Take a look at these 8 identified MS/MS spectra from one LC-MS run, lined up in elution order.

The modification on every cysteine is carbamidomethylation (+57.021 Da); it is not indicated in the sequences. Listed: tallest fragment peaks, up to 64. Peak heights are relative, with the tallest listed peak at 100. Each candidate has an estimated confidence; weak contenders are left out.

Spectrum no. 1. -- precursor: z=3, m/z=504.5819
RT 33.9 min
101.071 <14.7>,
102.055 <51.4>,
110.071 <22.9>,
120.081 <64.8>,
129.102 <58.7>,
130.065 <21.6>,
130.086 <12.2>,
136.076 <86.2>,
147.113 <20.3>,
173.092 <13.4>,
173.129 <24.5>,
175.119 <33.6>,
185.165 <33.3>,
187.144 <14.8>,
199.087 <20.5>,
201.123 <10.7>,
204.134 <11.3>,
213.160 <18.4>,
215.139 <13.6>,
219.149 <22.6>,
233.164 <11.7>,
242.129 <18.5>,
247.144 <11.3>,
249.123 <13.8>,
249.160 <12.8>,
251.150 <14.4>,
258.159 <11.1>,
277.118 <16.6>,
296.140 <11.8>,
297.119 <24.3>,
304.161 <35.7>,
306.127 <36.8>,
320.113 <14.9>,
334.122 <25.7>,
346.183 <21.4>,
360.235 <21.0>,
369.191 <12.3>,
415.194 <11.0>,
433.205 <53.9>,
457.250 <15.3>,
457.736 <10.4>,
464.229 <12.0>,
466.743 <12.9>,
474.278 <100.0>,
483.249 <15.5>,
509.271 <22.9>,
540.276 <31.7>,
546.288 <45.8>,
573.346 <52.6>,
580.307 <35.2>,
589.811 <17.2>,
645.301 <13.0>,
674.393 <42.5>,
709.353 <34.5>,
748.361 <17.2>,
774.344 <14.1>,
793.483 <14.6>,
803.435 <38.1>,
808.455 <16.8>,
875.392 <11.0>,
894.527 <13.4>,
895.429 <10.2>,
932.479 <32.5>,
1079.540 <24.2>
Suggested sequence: M(ox)WVFEETVNGRK
Certainty: 0.99
Mass error: +0.0 ppm
Ion assignments:
101.071 <14.7> = unknown,
102.055 <51.4> = imm E,
110.071 <22.9> = unknown,
120.081 <64.8> = imm F,
129.102 <58.7> = y1-H2O,
130.065 <21.6> = unknown,
130.086 <12.2> = y1-NH3,
136.076 <86.2> = unknown,
147.113 <20.3> = y1,
173.092 <13.4> = unknown,
173.129 <24.5> = unknown,
175.119 <33.6> = unknown,
185.165 <33.3> = unknown,
187.144 <14.8> = unknown,
199.087 <20.5> = unknown,
201.123 <10.7> = unknown,
204.134 <11.3> = unknown,
213.160 <18.4> = unknown,
215.139 <13.6> = unknown,
219.149 <22.6> = unknown,
233.164 <11.7> = unknown,
242.129 <18.5> = unknown,
247.144 <11.3> = unknown,
249.123 <13.8> = unknown,
249.160 <12.8> = unknown,
251.150 <14.4> = unknown,
258.159 <11.1> = unknown,
277.118 <16.6> = unknown,
296.140 <11.8> = unknown,
297.119 <24.3> = unknown,
304.161 <35.7> = unknown,
306.127 <36.8> = a2,
320.113 <14.9> = unknown,
334.122 <25.7> = b2,
346.183 <21.4> = unknown,
360.235 <21.0> = y3,
369.191 <12.3> = b3-CH4SO,
415.194 <11.0> = unknown,
433.205 <53.9> = unknown,
457.250 <15.3> = y4-NH3,
457.736 <10.4> = y8-H2O++,
464.229 <12.0> = unknown,
466.743 <12.9> = y8++,
474.278 <100.0> = y4,
483.249 <15.5> = parent-CH4SO+++,
509.271 <22.9> = unknown,
540.276 <31.7> = y9++,
546.288 <45.8> = unknown,
573.346 <52.6> = y5,
580.307 <35.2> = unknown,
589.811 <17.2> = y10++,
645.301 <13.0> = b5-CH4SO,
674.393 <42.5> = y6,
709.353 <34.5> = unknown,
748.361 <17.2> = unknown,
774.344 <14.1> = b6-CH4SO,
793.483 <14.6> = unknown,
803.435 <38.1> = y7,
808.455 <16.8> = unknown,
875.392 <11.0> = b7-CH4SO,
894.527 <13.4> = unknown,
895.429 <10.2> = unknown,
932.479 <32.5> = y8,
1079.540 <24.2> = y9

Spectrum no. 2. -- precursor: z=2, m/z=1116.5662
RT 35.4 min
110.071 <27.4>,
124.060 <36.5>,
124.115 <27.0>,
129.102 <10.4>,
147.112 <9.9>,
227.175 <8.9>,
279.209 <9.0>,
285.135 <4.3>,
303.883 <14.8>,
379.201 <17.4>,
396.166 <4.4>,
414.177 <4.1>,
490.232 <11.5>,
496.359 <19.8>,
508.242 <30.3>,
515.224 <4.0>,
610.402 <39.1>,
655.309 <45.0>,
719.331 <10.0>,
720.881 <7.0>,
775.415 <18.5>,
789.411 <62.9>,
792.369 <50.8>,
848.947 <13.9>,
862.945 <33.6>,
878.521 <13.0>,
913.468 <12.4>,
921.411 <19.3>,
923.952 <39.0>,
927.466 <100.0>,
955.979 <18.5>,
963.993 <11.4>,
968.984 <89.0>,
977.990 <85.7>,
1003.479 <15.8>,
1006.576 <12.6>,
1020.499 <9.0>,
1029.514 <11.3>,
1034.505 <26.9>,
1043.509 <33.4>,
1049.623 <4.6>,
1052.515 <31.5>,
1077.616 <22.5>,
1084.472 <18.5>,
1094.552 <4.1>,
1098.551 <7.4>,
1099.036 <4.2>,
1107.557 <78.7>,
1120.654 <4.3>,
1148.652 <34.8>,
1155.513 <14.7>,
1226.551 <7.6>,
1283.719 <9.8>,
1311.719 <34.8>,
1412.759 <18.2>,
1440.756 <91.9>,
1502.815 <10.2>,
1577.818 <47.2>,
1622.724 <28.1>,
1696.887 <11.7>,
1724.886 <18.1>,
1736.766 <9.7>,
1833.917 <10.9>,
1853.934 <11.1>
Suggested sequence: ILLRNPGNQAAYEHFETMK
Certainty: 0.99
Mass error: +1.0 ppm
Ion assignments:
110.071 <27.4> = imm H,
124.060 <36.5> = unknown,
124.115 <27.0> = unknown,
129.102 <10.4> = y1-H2O,
147.112 <9.9> = y1,
227.175 <8.9> = b2,
279.209 <9.0> = unknown,
285.135 <4.3> = internal HF,
303.883 <14.8> = unknown,
379.201 <17.4> = y3,
396.166 <4.4> = internal EHF-H2O,
414.177 <4.1> = internal EHF,
490.232 <11.5> = y4-H2O,
496.359 <19.8> = b4,
508.242 <30.3> = y4,
515.224 <4.0> = internal HFET,
610.402 <39.1> = b5,
655.309 <45.0> = y5,
719.331 <10.0> = unknown,
720.881 <7.0> = b13++,
775.415 <18.5> = unknown,
789.411 <62.9> = b14++,
792.369 <50.8> = y6,
848.947 <13.9> = unknown,
862.945 <33.6> = b15++,
878.521 <13.0> = b8,
913.468 <12.4> = unknown,
921.411 <19.3> = y7,
923.952 <39.0> = unknown,
927.466 <100.0> = b16++,
955.979 <18.5> = unknown,
963.993 <11.4> = unknown,
968.984 <89.0> = b17-H2O++,
977.990 <85.7> = b17++,
1003.479 <15.8> = y17++,
1006.576 <12.6> = b9,
1020.499 <9.0> = unknown,
1029.514 <11.3> = unknown,
1034.505 <26.9> = b18-H2O++,
1043.509 <33.4> = b18++,
1049.623 <4.6> = a10,
1052.515 <31.5> = unknown,
1077.616 <22.5> = b10,
1084.472 <18.5> = y8,
1094.552 <4.1> = unknown,
1098.551 <7.4> = unknown,
1099.036 <4.2> = unknown,
1107.557 <78.7> = parent-H2O++,
1120.654 <4.3> = a11,
1148.652 <34.8> = b11,
1155.513 <14.7> = y9,
1226.551 <7.6> = y10,
1283.719 <9.8> = a12,
1311.719 <34.8> = b12,
1412.759 <18.2> = a13,
1440.756 <91.9> = b13,
1502.815 <10.2> = unknown,
1577.818 <47.2> = b14,
1622.724 <28.1> = y14,
1696.887 <11.7> = a15,
1724.886 <18.1> = b15,
1736.766 <9.7> = y15,
1833.917 <10.9> = unknown,
1853.934 <11.1> = b16

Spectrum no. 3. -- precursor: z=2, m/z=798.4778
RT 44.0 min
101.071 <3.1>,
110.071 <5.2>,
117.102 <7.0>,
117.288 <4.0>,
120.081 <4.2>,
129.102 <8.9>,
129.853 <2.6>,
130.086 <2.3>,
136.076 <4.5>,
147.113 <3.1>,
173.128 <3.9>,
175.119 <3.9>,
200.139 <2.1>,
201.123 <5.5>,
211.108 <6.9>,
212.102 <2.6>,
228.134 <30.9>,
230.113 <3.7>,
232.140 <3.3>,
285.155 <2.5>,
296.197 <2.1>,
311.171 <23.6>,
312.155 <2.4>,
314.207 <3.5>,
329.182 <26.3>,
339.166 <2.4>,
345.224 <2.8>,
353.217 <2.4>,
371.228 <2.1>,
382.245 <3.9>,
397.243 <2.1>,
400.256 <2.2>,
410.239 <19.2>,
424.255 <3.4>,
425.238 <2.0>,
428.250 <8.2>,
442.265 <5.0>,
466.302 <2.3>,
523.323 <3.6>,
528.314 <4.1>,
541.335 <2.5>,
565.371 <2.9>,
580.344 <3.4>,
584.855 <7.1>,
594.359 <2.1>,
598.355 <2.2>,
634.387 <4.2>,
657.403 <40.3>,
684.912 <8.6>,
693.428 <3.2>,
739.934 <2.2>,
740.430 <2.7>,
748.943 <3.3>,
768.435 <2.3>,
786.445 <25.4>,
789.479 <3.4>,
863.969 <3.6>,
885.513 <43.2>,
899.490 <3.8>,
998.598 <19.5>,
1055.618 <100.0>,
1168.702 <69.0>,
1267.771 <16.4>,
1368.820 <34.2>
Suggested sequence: VQTVLGLVEPSKLGR
Certainty: 0.99
Mass error: +0.3 ppm
Ion assignments:
101.071 <3.1> = imm Q,
110.071 <5.2> = unknown,
117.102 <7.0> = unknown,
117.288 <4.0> = unknown,
120.081 <4.2> = unknown,
129.102 <8.9> = unknown,
129.853 <2.6> = unknown,
130.086 <2.3> = unknown,
136.076 <4.5> = unknown,
147.113 <3.1> = unknown,
173.128 <3.9> = internal TV-CO,
175.119 <3.9> = y1,
200.139 <2.1> = a2,
201.123 <5.5> = internal TV,
211.108 <6.9> = b2-NH3,
212.102 <2.6> = internal QT-H2O,
228.134 <30.9> = b2,
230.113 <3.7> = internal QT,
232.140 <3.3> = y2,
285.155 <2.5> = unknown,
296.197 <2.1> = internal TVL-H2O,
311.171 <23.6> = b3-H2O,
312.155 <2.4> = b3-NH3,
314.207 <3.5> = internal TVL,
329.182 <26.3> = b3,
339.166 <2.4> = unknown,
345.224 <2.8> = y3,
353.217 <2.4> = unknown,
371.228 <2.1> = internal TVLG,
382.245 <3.9> = unknown,
397.243 <2.1> = unknown,
400.256 <2.2> = a4,
410.239 <19.2> = b4-H2O,
424.255 <3.4> = unknown,
425.238 <2.0> = unknown,
428.250 <8.2> = b4,
442.265 <5.0> = internal QTVL,
466.302 <2.3> = unknown,
523.323 <3.6> = b5-H2O,
528.314 <4.1> = y10++,
541.335 <2.5> = b5,
565.371 <2.9> = unknown,
580.344 <3.4> = b6-H2O,
584.855 <7.1> = y11++,
594.359 <2.1> = unknown,
598.355 <2.2> = b6,
634.387 <4.2> = y12++,
657.403 <40.3> = y6,
684.912 <8.6> = y13++,
693.428 <3.2> = b7-H2O,
739.934 <2.2> = y14-H2O++,
740.430 <2.7> = y14-NH3++,
748.943 <3.3> = y14++,
768.435 <2.3> = y7-H2O,
786.445 <25.4> = y7,
789.479 <3.4> = unknown,
863.969 <3.6> = unknown,
885.513 <43.2> = y8,
899.490 <3.8> = unknown,
998.598 <19.5> = y9,
1055.618 <100.0> = y10,
1168.702 <69.0> = y11,
1267.771 <16.4> = y12,
1368.820 <34.2> = y13

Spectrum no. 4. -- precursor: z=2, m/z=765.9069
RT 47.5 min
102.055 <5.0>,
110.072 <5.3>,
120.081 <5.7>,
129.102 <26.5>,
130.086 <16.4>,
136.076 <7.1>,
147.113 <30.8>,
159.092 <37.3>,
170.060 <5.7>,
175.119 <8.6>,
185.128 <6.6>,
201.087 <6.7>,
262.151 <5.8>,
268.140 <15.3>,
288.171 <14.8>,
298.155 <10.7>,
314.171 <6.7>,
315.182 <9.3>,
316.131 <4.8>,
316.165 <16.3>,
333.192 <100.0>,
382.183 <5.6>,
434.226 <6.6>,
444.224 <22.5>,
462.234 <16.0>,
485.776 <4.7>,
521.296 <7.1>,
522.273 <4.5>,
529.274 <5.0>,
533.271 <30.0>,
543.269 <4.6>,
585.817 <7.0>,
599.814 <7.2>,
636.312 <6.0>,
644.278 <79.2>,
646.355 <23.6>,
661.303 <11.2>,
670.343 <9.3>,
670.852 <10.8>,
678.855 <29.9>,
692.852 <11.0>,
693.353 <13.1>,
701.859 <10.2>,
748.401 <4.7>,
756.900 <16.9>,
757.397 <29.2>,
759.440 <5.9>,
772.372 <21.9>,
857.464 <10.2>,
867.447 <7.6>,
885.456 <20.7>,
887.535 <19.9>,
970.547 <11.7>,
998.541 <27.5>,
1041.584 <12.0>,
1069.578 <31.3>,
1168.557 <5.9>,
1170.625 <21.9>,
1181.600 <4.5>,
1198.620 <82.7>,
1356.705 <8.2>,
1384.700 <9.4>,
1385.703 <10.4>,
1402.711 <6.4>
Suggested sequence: (pyro)-QRNFDKILAEWK
Certainty: 0.99
Mass error: +0.1 ppm
Ion assignments:
102.055 <5.0> = imm E,
110.072 <5.3> = unknown,
120.081 <5.7> = imm F,
129.102 <26.5> = y1-H2O,
130.086 <16.4> = y1-NH3,
136.076 <7.1> = unknown,
147.113 <30.8> = y1,
159.092 <37.3> = imm W,
170.060 <5.7> = unknown,
175.119 <8.6> = unknown,
185.128 <6.6> = internal LA,
201.087 <6.7> = internal AE,
262.151 <5.8> = unknown,
268.140 <15.3> = b2,
288.171 <14.8> = unknown,
298.155 <10.7> = unknown,
314.171 <6.7> = internal LAE,
315.182 <9.3> = y2-H2O,
316.131 <4.8> = internal EW,
316.165 <16.3> = y2-NH3,
333.192 <100.0> = y2,
382.183 <5.6> = b3,
434.226 <6.6> = b7-H2O++,
444.224 <22.5> = y3-H2O,
462.234 <16.0> = y3,
485.776 <4.7> = unknown,
521.296 <7.1> = unknown,
522.273 <4.5> = unknown,
529.274 <5.0> = unknown,
533.271 <30.0> = y4,
543.269 <4.6> = unknown,
585.817 <7.0> = unknown,
599.814 <7.2> = b10++,
636.312 <6.0> = unknown,
644.278 <79.2> = b5,
646.355 <23.6> = y5,
661.303 <11.2> = unknown,
670.343 <9.3> = unknown,
670.852 <10.8> = unknown,
678.855 <29.9> = unknown,
692.852 <11.0> = b11++,
693.353 <13.1> = b11++ iso1,
701.859 <10.2> = unknown,
748.401 <4.7> = unknown,
756.900 <16.9> = parent-H2O++,
757.397 <29.2> = parent-NH3++,
759.440 <5.9> = y6,
772.372 <21.9> = b6,
857.464 <10.2> = a7,
867.447 <7.6> = b7-H2O,
885.456 <20.7> = b7,
887.535 <19.9> = y7,
970.547 <11.7> = a8,
998.541 <27.5> = b8,
1041.584 <12.0> = a9,
1069.578 <31.3> = b9,
1168.557 <5.9> = unknown,
1170.625 <21.9> = a10,
1181.600 <4.5> = b10-NH3,
1198.620 <82.7> = b10,
1356.705 <8.2> = a11,
1384.700 <9.4> = b11,
1385.703 <10.4> = b11 iso1,
1402.711 <6.4> = unknown

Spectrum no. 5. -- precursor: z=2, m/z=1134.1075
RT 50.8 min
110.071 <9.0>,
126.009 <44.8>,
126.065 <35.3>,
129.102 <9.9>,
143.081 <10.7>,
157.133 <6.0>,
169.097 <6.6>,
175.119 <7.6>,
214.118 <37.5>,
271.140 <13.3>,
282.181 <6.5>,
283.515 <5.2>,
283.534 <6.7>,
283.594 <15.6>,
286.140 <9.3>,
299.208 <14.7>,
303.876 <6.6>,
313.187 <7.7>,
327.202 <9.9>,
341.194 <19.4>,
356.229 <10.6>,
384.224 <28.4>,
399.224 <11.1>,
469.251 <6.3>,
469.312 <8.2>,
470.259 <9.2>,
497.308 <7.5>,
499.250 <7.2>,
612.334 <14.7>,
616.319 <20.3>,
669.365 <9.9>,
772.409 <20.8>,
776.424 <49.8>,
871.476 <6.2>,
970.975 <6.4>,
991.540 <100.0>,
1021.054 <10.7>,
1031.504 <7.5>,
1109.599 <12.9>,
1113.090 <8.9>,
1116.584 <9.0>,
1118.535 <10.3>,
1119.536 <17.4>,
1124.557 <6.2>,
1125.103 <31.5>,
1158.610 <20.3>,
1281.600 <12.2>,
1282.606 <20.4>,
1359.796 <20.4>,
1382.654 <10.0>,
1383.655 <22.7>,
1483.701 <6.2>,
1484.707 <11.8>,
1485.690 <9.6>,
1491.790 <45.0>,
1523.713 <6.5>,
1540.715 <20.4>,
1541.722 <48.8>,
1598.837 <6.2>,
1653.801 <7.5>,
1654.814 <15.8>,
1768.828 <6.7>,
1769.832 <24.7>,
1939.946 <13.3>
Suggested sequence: GLDLGGRGGVQVPAVDISSSLGGR
Certainty: 0.90
Mass error: -1.1 ppm
Ion assignments:
110.071 <9.0> = unknown,
126.009 <44.8> = unknown,
126.065 <35.3> = unknown,
129.102 <9.9> = unknown,
143.081 <10.7> = unknown,
157.133 <6.0> = unknown,
169.097 <6.6> = unknown,
175.119 <7.6> = y1,
214.118 <37.5> = internal GGV,
271.140 <13.3> = unknown,
282.181 <6.5> = unknown,
283.515 <5.2> = unknown,
283.534 <6.7> = unknown,
283.594 <15.6> = unknown,
286.140 <9.3> = b3,
299.208 <14.7> = unknown,
303.876 <6.6> = unknown,
313.187 <7.7> = unknown,
327.202 <9.9> = internal VQV,
341.194 <19.4> = unknown,
356.229 <10.6> = unknown,
384.224 <28.4> = internal GVQV,
399.224 <11.1> = b4,
469.251 <6.3> = unknown,
469.312 <8.2> = unknown,
470.259 <9.2> = unknown,
497.308 <7.5> = unknown,
499.250 <7.2> = unknown,
612.334 <14.7> = unknown,
616.319 <20.3> = unknown,
669.365 <9.9> = b7,
772.409 <20.8> = unknown,
776.424 <49.8> = y8,
871.476 <6.2> = unknown,
970.975 <6.4> = unknown,
991.540 <100.0> = y21++,
1021.054 <10.7> = unknown,
1031.504 <7.5> = unknown,
1109.599 <12.9> = b12,
1113.090 <8.9> = unknown,
1116.584 <9.0> = unknown,
1118.535 <10.3> = unknown,
1119.536 <17.4> = unknown,
1124.557 <6.2> = unknown,
1125.103 <31.5> = parent-H2O++,
1158.610 <20.3> = y12,
1281.600 <12.2> = unknown,
1282.606 <20.4> = unknown,
1359.796 <20.4> = unknown,
1382.654 <10.0> = unknown,
1383.655 <22.7> = unknown,
1483.701 <6.2> = unknown,
1484.707 <11.8> = unknown,
1485.690 <9.6> = unknown,
1491.790 <45.0> = b16,
1523.713 <6.5> = unknown,
1540.715 <20.4> = unknown,
1541.722 <48.8> = unknown,
1598.837 <6.2> = y17,
1653.801 <7.5> = unknown,
1654.814 <15.8> = unknown,
1768.828 <6.7> = unknown,
1769.832 <24.7> = unknown,
1939.946 <13.3> = unknown

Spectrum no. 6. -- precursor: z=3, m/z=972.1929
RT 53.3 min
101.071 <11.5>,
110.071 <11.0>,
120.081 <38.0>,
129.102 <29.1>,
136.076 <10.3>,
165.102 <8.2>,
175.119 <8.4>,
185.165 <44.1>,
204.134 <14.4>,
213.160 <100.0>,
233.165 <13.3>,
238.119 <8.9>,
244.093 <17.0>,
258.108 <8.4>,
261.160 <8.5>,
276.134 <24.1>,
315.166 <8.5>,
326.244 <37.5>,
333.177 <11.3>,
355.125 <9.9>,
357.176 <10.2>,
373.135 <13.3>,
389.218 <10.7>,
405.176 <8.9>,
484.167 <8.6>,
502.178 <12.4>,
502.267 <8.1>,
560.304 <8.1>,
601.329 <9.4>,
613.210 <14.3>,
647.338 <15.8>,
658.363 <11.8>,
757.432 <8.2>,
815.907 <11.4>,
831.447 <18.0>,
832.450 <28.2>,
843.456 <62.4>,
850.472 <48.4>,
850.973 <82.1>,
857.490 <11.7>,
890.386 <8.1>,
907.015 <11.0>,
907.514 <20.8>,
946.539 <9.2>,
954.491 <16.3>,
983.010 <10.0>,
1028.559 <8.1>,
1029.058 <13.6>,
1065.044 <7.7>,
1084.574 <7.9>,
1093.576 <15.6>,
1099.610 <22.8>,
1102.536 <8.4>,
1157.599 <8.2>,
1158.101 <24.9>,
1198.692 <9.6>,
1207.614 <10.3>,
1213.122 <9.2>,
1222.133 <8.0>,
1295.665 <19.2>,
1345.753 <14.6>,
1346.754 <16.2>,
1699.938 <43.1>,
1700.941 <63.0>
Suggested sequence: VLIFQEENEIPASVFVKQPVSGAVEGK
Certainty: 0.99
Mass error: +2.8 ppm
Ion assignments:
101.071 <11.5> = imm Q,
110.071 <11.0> = unknown,
120.081 <38.0> = imm F,
129.102 <29.1> = y1-H2O,
136.076 <10.3> = unknown,
165.102 <8.2> = unknown,
175.119 <8.4> = unknown,
185.165 <44.1> = a2,
204.134 <14.4> = y2,
213.160 <100.0> = b2,
233.165 <13.3> = internal IF-CO,
238.119 <8.9> = unknown,
244.093 <17.0> = internal EN,
258.108 <8.4> = internal QE,
261.160 <8.5> = internal IF,
276.134 <24.1> = internal FQ,
315.166 <8.5> = y3-H2O,
326.244 <37.5> = b3,
333.177 <11.3> = y3,
355.125 <9.9> = internal EEN-H2O,
357.176 <10.2> = internal NEI,
373.135 <13.3> = internal EEN,
389.218 <10.7> = internal IFQ,
405.176 <8.9> = internal FQE,
484.167 <8.6> = unknown,
502.178 <12.4> = internal EENE,
502.267 <8.1> = internal PASVF,
560.304 <8.1> = y6,
601.329 <9.4> = unknown,
613.210 <14.3> = unknown,
647.338 <15.8> = y7,
658.363 <11.8> = unknown,
757.432 <8.2> = unknown,
815.907 <11.4> = unknown,
831.447 <18.0> = unknown,
832.450 <28.2> = unknown,
843.456 <62.4> = y9,
850.472 <48.4> = y17++,
850.973 <82.1> = y17++ iso1,
857.490 <11.7> = unknown,
890.386 <8.1> = unknown,
907.015 <11.0> = y18++,
907.514 <20.8> = y18++ iso1,
946.539 <9.2> = unknown,
954.491 <16.3> = y10-NH3,
983.010 <10.0> = unknown,
1028.559 <8.1> = y20++,
1029.058 <13.6> = y20++ iso1,
1065.044 <7.7> = unknown,
1084.574 <7.9> = y21-NH3++,
1093.576 <15.6> = unknown,
1099.610 <22.8> = y11,
1102.536 <8.4> = b9,
1157.599 <8.2> = y22++,
1158.101 <24.9> = unknown,
1198.692 <9.6> = unknown,
1207.614 <10.3> = unknown,
1213.122 <9.2> = y23-NH3++,
1222.133 <8.0> = unknown,
1295.665 <19.2> = unknown,
1345.753 <14.6> = y13,
1346.754 <16.2> = y13 iso1,
1699.938 <43.1> = y17,
1700.941 <63.0> = y17 iso1

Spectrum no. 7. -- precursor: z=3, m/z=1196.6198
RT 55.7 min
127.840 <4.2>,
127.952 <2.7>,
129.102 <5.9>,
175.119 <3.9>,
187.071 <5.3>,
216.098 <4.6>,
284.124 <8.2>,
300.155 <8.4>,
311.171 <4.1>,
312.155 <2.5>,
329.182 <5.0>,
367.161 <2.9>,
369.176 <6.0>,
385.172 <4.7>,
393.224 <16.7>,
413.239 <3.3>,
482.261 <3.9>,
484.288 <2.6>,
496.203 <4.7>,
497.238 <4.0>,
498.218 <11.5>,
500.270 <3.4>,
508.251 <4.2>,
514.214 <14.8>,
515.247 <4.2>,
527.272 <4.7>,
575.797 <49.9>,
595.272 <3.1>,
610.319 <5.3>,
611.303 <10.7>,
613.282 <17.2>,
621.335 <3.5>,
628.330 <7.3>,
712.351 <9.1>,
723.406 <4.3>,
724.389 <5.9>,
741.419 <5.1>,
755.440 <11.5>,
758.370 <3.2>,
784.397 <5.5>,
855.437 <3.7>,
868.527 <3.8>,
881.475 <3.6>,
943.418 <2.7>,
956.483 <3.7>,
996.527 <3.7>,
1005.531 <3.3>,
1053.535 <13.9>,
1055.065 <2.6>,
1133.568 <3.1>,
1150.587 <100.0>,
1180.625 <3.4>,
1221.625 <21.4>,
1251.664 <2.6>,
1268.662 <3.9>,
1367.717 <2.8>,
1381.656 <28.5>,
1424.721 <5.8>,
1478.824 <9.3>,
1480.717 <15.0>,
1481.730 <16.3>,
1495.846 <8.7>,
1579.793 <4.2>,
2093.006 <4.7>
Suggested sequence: QSLGELIGTLNAAKVPADTEVVCAPPTAYIDFAR
Certainty: 0.99
Mass error: +1.0 ppm
Ion assignments:
127.840 <4.2> = unknown,
127.952 <2.7> = unknown,
129.102 <5.9> = unknown,
175.119 <3.9> = y1,
187.071 <5.3> = internal GE,
216.098 <4.6> = b2,
284.124 <8.2> = internal PAD,
300.155 <8.4> = internal LGE,
311.171 <4.1> = y5++,
312.155 <2.5> = b3-NH3,
329.182 <5.0> = b3,
367.161 <2.9> = unknown,
369.176 <6.0> = b4-NH3,
385.172 <4.7> = internal PADT,
393.224 <16.7> = y3,
413.239 <3.3> = internal LGEL,
482.261 <3.9> = unknown,
484.288 <2.6> = unknown,
496.203 <4.7> = unknown,
497.238 <4.0> = b5-H2O,
498.218 <11.5> = b5-NH3,
500.270 <3.4> = unknown,
508.251 <4.2> = y4,
514.214 <14.8> = internal PADTE,
515.247 <4.2> = b5,
527.272 <4.7> = y9++,
575.797 <49.9> = y10++,
595.272 <3.1> = unknown,
610.319 <5.3> = b6-H2O,
611.303 <10.7> = b6-NH3,
613.282 <17.2> = internal PADTEV,
621.335 <3.5> = y5,
628.330 <7.3> = b6,
712.351 <9.1> = unknown,
723.406 <4.3> = b7-H2O,
724.389 <5.9> = b7-NH3,
741.419 <5.1> = b7,
755.440 <11.5> = unknown,
758.370 <3.2> = unknown,
784.397 <5.5> = y6,
855.437 <3.7> = y7,
868.527 <3.8> = unknown,
881.475 <3.6> = b9-H2O,
943.418 <2.7> = unknown,
956.483 <3.7> = y8,
996.527 <3.7> = unknown,
1005.531 <3.3> = unknown,
1053.535 <13.9> = y9,
1055.065 <2.6> = unknown,
1133.568 <3.1> = y10-NH3,
1150.587 <100.0> = y10,
1180.625 <3.4> = b12-NH3,
1221.625 <21.4> = y11,
1251.664 <2.6> = b13-NH3,
1268.662 <3.9> = unknown,
1367.717 <2.8> = unknown,
1381.656 <28.5> = y12,
1424.721 <5.8> = unknown,
1478.824 <9.3> = b15-NH3,
1480.717 <15.0> = y13,
1481.730 <16.3> = y13 iso1,
1495.846 <8.7> = b15,
1579.793 <4.2> = y14,
2093.006 <4.7> = y19

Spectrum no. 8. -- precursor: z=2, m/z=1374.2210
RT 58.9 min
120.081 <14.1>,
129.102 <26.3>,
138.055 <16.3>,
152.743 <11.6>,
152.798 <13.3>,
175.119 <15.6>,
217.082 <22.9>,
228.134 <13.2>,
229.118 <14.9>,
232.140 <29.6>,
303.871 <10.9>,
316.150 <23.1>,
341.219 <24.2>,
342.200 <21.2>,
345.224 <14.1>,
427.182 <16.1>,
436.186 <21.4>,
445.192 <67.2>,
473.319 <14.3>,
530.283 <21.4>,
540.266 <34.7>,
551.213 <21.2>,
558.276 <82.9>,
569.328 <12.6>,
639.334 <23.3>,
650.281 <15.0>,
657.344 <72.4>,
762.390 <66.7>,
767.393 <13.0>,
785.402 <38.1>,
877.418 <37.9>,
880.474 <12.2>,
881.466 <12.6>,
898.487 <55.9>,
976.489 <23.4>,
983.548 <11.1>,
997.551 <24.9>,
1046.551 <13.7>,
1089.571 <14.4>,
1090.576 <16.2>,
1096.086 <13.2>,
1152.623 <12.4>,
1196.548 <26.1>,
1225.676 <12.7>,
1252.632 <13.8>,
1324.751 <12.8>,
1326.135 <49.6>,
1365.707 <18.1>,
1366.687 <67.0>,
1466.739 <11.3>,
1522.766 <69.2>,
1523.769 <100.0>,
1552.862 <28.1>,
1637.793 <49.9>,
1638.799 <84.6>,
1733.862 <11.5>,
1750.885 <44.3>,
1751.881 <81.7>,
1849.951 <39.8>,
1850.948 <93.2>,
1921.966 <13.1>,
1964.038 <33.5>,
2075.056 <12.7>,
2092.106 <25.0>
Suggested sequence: IGRSEVELVQIVIDGVNYLVDCEK
Certainty: 0.85
Mass error: +2.3 ppm
Ion assignments:
120.081 <14.1> = unknown,
129.102 <26.3> = y1-H2O,
138.055 <16.3> = unknown,
152.743 <11.6> = unknown,
152.798 <13.3> = unknown,
175.119 <15.6> = unknown,
217.082 <22.9> = unknown,
228.134 <13.2> = unknown,
229.118 <14.9> = unknown,
232.140 <29.6> = unknown,
303.871 <10.9> = unknown,
316.150 <23.1> = unknown,
341.219 <24.2> = unknown,
342.200 <21.2> = unknown,
345.224 <14.1> = unknown,
427.182 <16.1> = unknown,
436.186 <21.4> = y3,
445.192 <67.2> = unknown,
473.319 <14.3> = unknown,
530.283 <21.4> = unknown,
540.266 <34.7> = unknown,
551.213 <21.2> = y4,
558.276 <82.9> = unknown,
569.328 <12.6> = unknown,
639.334 <23.3> = unknown,
650.281 <15.0> = y5,
657.344 <72.4> = unknown,
762.390 <66.7> = unknown,
767.393 <13.0> = unknown,
785.402 <38.1> = unknown,
877.418 <37.9> = unknown,
880.474 <12.2> = unknown,
881.466 <12.6> = unknown,
898.487 <55.9> = unknown,
976.489 <23.4> = unknown,
983.548 <11.1> = b9,
997.551 <24.9> = unknown,
1046.551 <13.7> = unknown,
1089.571 <14.4> = unknown,
1090.576 <16.2> = unknown,
1096.086 <13.2> = unknown,
1152.623 <12.4> = unknown,
1196.548 <26.1> = y10,
1225.676 <12.7> = unknown,
1252.632 <13.8> = unknown,
1324.751 <12.8> = unknown,
1326.135 <49.6> = unknown,
1365.707 <18.1> = parent-NH3++,
1366.687 <67.0> = unknown,
1466.739 <11.3> = unknown,
1522.766 <69.2> = unknown,
1523.769 <100.0> = unknown,
1552.862 <28.1> = unknown,
1637.793 <49.9> = unknown,
1638.799 <84.6> = unknown,
1733.862 <11.5> = unknown,
1750.885 <44.3> = unknown,
1751.881 <81.7> = unknown,
1849.951 <39.8> = unknown,
1850.948 <93.2> = unknown,
1921.966 <13.1> = unknown,
1964.038 <33.5> = unknown,
2075.056 <12.7> = unknown,
2092.106 <25.0> = unknown

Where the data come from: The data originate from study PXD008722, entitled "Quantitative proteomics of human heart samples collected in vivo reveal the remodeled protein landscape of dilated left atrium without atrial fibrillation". The sample derives from Homo sapiens. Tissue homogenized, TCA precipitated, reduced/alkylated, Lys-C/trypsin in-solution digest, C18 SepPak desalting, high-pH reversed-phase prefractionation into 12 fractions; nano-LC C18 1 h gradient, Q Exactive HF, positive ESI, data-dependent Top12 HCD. The protein sample was treated with trypsin for digestion. Acquired with HCD fragmentation.